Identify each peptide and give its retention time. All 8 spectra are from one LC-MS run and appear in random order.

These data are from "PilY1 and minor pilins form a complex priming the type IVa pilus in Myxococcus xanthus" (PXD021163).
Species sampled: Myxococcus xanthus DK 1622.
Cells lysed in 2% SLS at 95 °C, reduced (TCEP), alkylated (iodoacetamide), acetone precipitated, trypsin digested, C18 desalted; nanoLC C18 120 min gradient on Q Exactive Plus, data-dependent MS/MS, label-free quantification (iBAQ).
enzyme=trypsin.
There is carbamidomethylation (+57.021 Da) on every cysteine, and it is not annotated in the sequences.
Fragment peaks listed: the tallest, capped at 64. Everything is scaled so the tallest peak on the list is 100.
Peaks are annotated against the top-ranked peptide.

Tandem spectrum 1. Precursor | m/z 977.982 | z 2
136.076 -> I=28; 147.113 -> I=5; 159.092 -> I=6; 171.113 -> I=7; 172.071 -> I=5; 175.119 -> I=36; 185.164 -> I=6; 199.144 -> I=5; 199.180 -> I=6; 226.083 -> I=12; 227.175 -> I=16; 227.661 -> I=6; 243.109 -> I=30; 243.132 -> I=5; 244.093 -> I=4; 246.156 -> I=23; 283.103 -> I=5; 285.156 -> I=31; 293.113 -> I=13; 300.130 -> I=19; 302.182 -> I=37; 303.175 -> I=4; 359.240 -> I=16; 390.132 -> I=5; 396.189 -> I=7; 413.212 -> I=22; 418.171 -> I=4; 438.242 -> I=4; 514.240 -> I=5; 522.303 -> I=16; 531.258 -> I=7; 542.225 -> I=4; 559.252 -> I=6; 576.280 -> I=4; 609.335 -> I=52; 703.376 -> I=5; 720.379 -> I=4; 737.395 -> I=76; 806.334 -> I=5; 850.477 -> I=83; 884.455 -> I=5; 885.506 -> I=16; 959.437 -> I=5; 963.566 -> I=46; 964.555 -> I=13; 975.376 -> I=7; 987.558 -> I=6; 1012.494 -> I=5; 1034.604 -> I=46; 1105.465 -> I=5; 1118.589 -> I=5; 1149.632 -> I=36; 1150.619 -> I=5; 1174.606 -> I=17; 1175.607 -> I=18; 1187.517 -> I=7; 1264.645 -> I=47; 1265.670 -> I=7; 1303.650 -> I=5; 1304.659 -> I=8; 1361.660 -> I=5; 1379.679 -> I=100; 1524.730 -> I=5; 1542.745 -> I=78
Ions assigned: y1 = 175.119, y2 = 246.156, y3 = 359.240, y4 = 522.303, y5 = 609.335, y6 = 737.395, y7 = 850.477, y8 = 963.566, y9 = 1034.604, y10 = 1149.632, y11 = 1264.645, y12 = 1379.679, y13 = 1542.745, b2 = 171.113, b3 = 285.156, b4 = 413.212, b5 = 576.280, b7 = 806.334, y12-H2O = 1361.660, y13-H2O = 1524.730, b4-NH3 = 396.189, b5-NH3 = 559.252, b9-NH3 = 975.376, internal GN = 172.071, internal LL-CO = 199.180, internal LL = 227.175, internal NQ = 243.109, internal GNQ = 300.130, imm(Y) = 136.076
First choice: LGNQYDDDALLQSYLAR [near certain]
Retention time: 79.9 min

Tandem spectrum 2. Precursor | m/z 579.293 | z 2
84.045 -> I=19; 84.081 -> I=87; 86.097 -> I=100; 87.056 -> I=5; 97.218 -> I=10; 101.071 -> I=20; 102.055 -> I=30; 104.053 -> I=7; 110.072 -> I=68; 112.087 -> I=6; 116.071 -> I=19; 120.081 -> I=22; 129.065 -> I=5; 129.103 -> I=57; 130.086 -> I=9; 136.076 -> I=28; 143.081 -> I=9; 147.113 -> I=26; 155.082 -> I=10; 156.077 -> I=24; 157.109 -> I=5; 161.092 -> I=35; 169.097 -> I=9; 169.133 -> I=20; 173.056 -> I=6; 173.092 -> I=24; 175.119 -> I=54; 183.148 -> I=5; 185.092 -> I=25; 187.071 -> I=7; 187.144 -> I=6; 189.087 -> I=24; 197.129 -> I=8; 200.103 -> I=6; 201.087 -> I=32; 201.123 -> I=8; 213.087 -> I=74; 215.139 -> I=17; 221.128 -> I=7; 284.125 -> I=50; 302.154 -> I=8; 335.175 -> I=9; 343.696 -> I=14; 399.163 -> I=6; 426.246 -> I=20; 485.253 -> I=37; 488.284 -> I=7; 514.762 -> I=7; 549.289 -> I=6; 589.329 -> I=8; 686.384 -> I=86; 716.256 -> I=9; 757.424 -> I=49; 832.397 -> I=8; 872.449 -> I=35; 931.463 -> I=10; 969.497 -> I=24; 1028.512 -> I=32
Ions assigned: y1 = 175.119, y4 = 488.284, y5 = 589.329, y6 = 686.384, y6^2 = 343.696, y7 = 757.424, y8 = 872.449, y9 = 969.497, y9^2 = 485.253, b2 = 189.087, y1-H2O = 157.109, a2 = 161.092, internal PDA = 284.125, imm(E-H2O) = 84.045, imm(L/I) = 86.097, imm(E) = 102.055, imm(R-NH3) = 112.087
First choice: TSPDAPTAIER [near certain]
Retention time: 22.9 min

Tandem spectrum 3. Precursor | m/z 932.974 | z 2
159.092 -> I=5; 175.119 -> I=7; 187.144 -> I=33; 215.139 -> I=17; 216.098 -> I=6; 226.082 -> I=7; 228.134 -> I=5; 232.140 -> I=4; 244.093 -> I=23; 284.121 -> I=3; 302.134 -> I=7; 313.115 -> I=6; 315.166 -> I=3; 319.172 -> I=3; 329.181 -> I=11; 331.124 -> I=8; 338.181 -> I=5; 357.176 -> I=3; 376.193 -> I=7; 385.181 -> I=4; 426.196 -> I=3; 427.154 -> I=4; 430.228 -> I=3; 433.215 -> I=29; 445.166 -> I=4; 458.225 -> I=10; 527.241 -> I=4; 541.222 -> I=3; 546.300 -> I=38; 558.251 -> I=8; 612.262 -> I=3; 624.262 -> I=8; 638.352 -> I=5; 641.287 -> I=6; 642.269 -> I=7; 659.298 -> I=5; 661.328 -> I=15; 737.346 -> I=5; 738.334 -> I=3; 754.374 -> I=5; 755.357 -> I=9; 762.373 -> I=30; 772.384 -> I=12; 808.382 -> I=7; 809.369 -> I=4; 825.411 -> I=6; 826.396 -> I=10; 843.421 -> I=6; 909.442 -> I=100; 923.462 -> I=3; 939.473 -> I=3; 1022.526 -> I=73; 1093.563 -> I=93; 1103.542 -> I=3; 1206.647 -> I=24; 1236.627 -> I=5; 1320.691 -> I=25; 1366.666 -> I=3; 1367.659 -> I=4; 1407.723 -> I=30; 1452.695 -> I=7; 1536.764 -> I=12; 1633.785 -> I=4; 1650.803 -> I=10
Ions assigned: y1 = 175.119, y2 = 232.140, y3 = 319.172, y4 = 376.193, y5 = 433.215, y6 = 546.300, y7 = 661.328, y8 = 762.373, y9 = 909.442, y10 = 1022.526, y11 = 1093.563, y12 = 1206.647, y13 = 1320.691, y14 = 1407.723, y15 = 1536.764, y16 = 1650.803, b2 = 215.139, b3 = 329.181, b4 = 458.225, b6 = 659.298, b7 = 772.384, b8 = 843.421, b5-H2O = 527.241, b6-H2O = 641.287, b6-NH3 = 642.269, b7-H2O = 754.374, b7-NH3 = 755.357, b8-H2O = 825.411, b8-NH3 = 826.396, b9-NH3 = 939.473, a2 = 187.144, a4 = 430.228, internal NE-CO = 216.098, internal NE-H2O = 226.082, internal LN = 228.134, internal NE = 244.093, internal NES-H2O = 313.115, internal SNL = 315.166, internal NES = 331.124, internal LNE = 357.176, internal NESN = 445.166
First choice: TLNESNLAIFTDIGGSGR [near certain]
Retention time: 82.9 min

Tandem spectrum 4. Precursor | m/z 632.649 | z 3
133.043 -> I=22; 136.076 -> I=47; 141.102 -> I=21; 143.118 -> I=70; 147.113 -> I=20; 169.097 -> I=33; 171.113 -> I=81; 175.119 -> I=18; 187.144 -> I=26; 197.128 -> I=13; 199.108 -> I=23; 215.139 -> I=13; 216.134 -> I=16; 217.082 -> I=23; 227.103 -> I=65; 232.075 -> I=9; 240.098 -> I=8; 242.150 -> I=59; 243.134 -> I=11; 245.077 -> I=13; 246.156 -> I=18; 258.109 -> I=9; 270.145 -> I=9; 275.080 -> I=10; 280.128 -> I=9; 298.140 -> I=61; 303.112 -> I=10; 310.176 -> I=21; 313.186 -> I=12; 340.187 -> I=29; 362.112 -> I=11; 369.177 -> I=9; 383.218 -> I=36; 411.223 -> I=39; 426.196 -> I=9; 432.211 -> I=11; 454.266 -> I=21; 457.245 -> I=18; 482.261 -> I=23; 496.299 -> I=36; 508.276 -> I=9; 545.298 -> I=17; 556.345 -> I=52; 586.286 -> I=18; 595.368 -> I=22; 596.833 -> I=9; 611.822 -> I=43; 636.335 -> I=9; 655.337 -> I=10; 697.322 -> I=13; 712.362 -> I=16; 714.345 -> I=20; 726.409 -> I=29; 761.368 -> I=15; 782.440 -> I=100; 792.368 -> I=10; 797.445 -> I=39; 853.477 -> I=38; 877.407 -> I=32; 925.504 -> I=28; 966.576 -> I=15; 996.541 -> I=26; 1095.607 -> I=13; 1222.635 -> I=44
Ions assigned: y1 = 175.119, y2 = 246.156, y3 = 383.218, y4 = 496.299, y5 = 595.368, y6 = 726.409, y7 = 797.445, y8 = 925.504, y9 = 996.541, y11 = 1222.635, y11^2 = 611.822, y12^2 = 655.337, y14^2 = 712.362, y15^2 = 792.368, b2 = 171.113, b3 = 242.150, b4 = 313.186, a2 = 143.118, internal CGG = 275.080, internal PEA-H2O = 280.128, internal PEA = 298.140, internal AAC = 303.112, internal CGGS = 362.112, internal PEAQ = 426.196, imm(C(cam)) = 133.043
First choice: AVAACGGSPEAQAMVLHAR [near certain]
Further peaks fit a co-eluting peptide: SKSEITDEQYQEFYK (3+), giving y1 = 147.113, b2 = 216.134, y2 = 310.176, b4 = 432.211, y3 = 457.245, y4 = 586.286, y5 = 714.345, b7 = 761.368, y6 = 877.407
Retention time: 41.1 min

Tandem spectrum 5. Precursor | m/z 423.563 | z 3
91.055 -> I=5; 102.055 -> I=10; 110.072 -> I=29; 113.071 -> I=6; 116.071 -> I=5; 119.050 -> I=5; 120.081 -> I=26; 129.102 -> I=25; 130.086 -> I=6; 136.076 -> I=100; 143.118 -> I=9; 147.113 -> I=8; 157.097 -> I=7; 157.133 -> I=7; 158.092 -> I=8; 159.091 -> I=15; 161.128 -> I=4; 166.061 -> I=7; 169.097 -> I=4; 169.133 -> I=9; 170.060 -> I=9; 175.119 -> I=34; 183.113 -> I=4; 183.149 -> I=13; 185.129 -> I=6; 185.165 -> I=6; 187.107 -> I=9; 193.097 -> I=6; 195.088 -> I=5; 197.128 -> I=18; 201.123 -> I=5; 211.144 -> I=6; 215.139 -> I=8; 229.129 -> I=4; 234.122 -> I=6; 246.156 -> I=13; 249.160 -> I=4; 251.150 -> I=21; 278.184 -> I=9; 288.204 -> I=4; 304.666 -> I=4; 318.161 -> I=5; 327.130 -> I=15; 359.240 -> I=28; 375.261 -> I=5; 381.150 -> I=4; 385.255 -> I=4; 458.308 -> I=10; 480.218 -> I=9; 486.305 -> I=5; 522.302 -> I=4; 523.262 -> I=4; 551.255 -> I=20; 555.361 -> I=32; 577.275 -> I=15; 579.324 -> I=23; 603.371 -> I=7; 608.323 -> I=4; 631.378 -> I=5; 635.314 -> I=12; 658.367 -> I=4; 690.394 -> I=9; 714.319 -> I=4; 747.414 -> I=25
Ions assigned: y1 = 175.119, y2 = 288.204, y3 = 359.240, y4 = 458.308, y5 = 555.361, y5^2 = 278.184, b2 = 195.088, b4 = 381.150, b5 = 480.218, b6 = 551.255, b7 = 714.319, y1-NH3 = 158.092, a6 = 523.262, imm(E) = 102.055, imm(H) = 110.072, imm(Y) = 136.076
First choice: HGGEVAYPVALR [near certain]
Retention time: 39.1 min

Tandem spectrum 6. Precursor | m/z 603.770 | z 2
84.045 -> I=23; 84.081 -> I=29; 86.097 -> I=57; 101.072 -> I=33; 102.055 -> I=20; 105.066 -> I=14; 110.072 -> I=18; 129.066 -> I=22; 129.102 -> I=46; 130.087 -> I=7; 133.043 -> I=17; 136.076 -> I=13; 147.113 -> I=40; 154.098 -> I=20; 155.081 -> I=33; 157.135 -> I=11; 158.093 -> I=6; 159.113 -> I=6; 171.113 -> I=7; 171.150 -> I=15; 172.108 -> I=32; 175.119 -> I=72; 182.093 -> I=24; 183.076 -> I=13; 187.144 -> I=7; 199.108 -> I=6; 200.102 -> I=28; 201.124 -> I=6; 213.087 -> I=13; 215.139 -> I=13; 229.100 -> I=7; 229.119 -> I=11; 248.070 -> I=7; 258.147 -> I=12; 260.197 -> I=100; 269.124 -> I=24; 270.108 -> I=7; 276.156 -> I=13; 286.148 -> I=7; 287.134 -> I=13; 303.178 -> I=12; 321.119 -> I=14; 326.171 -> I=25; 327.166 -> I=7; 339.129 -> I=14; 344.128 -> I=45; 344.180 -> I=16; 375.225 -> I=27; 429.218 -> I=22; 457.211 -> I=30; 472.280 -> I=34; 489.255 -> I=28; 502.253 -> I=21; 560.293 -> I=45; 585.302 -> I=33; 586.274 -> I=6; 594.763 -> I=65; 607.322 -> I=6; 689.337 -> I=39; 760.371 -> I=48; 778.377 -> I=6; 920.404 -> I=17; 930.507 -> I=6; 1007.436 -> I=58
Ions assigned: y1 = 175.119, y2 = 303.178, y3 = 489.255, y4 = 560.293, y5 = 689.337, y6 = 760.371, y7 = 920.404, y8 = 1007.436, b2 = 200.102, b3 = 287.134, y1-NH3 = 158.093, y2-NH3 = 286.148, b2-H2O = 182.093, b2-NH3 = 183.076, b3-H2O = 269.124, b3-NH3 = 270.108, a1 = 101.072, a2 = 172.108, precursor-H2O^2 = 594.763, imm(E-H2O) = 84.045, imm(E) = 102.055, imm(C(cam)) = 133.043
First choice: QASCAEAWQR [near certain]
Retention time: 20.2 min

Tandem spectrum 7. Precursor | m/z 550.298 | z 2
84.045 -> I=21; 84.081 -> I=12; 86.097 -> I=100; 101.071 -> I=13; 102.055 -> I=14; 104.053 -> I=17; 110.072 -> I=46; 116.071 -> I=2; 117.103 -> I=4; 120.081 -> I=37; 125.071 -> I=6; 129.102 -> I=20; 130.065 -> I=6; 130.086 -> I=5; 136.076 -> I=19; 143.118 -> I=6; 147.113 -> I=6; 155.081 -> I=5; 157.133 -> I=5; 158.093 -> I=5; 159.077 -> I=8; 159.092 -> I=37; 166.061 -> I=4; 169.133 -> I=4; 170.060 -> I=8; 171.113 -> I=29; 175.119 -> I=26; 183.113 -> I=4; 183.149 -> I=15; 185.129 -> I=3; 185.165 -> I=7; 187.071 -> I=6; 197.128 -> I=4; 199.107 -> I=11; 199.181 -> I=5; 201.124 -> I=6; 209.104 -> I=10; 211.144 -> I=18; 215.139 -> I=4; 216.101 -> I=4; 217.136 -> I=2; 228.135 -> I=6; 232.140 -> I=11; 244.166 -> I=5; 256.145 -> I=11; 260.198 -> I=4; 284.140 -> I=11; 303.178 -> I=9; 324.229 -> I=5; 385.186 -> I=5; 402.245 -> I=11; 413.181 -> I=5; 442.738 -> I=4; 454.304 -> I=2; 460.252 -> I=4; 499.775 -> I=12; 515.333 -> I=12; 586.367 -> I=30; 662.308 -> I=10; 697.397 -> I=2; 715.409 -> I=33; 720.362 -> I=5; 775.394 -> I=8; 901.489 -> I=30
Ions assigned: y1 = 175.119, y3 = 303.178, y4 = 402.245, y5 = 515.333, y6 = 586.367, y7 = 715.409, y8 = 901.489, y9^2 = 499.775, b2 = 199.107, b3 = 385.186, y1-NH3 = 158.093, y7-H2O = 697.397, y8-NH3^2 = 442.738, a2 = 171.113, internal AL-CO = 157.133, internal AL = 185.129, internal VGA = 228.135, internal PW-CO = 256.145, internal PW = 284.140, internal PWE = 413.181, imm(E-H2O) = 84.045, imm(L/I) = 86.097, imm(E) = 102.055, imm(W) = 159.092
First choice: TPWEALVGAR [near certain]
Retention time: 65.3 min

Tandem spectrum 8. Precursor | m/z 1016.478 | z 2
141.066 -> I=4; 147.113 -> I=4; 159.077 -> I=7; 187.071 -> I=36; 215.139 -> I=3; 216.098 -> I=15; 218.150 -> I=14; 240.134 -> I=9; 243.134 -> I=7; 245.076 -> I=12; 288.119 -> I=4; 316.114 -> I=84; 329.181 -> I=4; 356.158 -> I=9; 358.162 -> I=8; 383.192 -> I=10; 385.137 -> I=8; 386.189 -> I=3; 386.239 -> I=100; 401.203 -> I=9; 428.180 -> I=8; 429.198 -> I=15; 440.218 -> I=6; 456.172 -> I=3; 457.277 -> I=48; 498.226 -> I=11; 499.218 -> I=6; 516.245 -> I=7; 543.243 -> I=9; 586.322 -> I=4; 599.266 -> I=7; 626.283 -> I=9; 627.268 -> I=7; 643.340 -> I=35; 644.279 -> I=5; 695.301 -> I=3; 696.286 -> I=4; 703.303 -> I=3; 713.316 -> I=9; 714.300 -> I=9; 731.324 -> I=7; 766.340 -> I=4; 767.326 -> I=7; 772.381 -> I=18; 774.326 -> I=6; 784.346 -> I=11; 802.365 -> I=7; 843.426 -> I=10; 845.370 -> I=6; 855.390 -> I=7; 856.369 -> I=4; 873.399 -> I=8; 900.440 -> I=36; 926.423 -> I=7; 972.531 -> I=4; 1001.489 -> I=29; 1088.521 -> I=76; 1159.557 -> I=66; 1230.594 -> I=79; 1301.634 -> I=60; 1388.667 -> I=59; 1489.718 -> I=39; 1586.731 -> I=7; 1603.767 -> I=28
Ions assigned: y1 = 147.113, y2 = 218.150, y4 = 386.239, y5 = 457.277, y6 = 586.322, y7 = 643.340, y8 = 772.381, y9 = 843.426, y10 = 900.440, y11 = 1001.489, y12 = 1088.521, y13 = 1159.557, y14 = 1230.594, y15 = 1301.634, y16 = 1388.667, y17 = 1489.718, y18 = 1603.767, b2 = 187.071, b3 = 316.114, b4 = 429.198, b5 = 543.243, b6 = 644.279, b7 = 731.324, b8 = 802.365, b9 = 873.399, y18-NH3 = 1586.731, b6-H2O = 626.283, b6-NH3 = 627.268, b7-H2O = 713.316, b7-NH3 = 714.300, b8-H2O = 784.346, b9-H2O = 855.390, b9-NH3 = 856.369, b10-H2O = 926.423, a2 = 159.077, a3 = 288.119, a4 = 401.203, internal EI-CO = 215.139, internal NT = 216.098, internal APA = 240.134, internal EI = 243.134, internal DE = 245.076, internal INT = 329.181, internal DEI = 358.162
First choice: ADEINTSAAASTGAEGEAPAAK [near certain]
Retention time: 26.3 min